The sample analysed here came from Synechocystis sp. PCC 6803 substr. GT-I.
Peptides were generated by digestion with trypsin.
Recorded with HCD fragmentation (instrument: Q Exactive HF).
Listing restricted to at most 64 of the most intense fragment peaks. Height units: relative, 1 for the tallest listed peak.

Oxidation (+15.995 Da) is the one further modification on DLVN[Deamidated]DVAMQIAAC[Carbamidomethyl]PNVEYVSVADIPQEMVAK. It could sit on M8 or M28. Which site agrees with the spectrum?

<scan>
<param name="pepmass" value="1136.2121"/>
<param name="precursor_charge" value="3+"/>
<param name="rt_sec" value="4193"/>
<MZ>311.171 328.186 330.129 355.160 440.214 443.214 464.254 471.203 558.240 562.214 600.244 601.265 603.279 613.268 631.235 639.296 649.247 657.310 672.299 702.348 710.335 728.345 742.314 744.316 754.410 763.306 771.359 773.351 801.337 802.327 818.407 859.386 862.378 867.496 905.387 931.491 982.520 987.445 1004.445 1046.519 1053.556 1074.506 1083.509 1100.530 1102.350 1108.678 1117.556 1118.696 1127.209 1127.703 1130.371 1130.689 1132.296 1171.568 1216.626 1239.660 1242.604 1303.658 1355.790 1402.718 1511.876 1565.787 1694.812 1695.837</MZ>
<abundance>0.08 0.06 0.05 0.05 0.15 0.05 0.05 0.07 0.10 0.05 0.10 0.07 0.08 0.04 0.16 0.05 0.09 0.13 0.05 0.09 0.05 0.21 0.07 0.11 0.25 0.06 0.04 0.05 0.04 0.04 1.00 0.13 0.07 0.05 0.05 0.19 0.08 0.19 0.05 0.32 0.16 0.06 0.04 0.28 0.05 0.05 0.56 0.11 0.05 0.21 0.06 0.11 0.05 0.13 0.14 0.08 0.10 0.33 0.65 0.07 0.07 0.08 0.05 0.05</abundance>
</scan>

Position of the modification: M28. Written out: DLVN[Deamidated]DVAMQIAAC[Carbamidomethyl]PNVEYVSVADIPQEM[Oxidation]VAK. y7 at 818.407, y10 at 1117.556 and y12 at 1303.658 will fit M28 but will not fit M8.

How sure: 98%
Fragment matches: 464.254 -> y4, 818.407 -> y7, 931.491 -> y8, 1046.519 -> y9, 1117.556 -> y10, 1216.626 -> y11, 1303.658 -> y12, 1402.718 -> y13, 1565.787 -> y14, 328.186 -> b3, 443.214 -> b4, 558.240 -> b5, 657.310 -> b6, 728.345 -> b7, 859.386 -> b8, 987.445 -> b9, 1100.530 -> b10, 1171.568 -> b11, 1242.604 -> b12, 754.410 -> y7-CH4SO, 867.496 -> y8-CH4SO, 982.520 -> y9-CH4SO, 1053.556 -> y10-CH4SO, 1239.660 -> y12-CH4SO, 1074.506 -> y19-NH3²⁺, 639.296 -> b6-H2O, 710.335 -> b7-H2O, 1083.509 -> b10-NH3, 311.171 -> PNV internal, 330.129 -> VN[Deamidated]D internal, 355.160 -> PQE internal, 440.214 -> PNVE internal, 471.203 -> C[Carbamidomethyl]PNV internal, 601.265 -> PQEM[Oxidation]V internal, 603.279 -> PNVEY internal, 672.299 -> PQEM[Oxidation]VA internal, 702.348 -> PNVEYV internal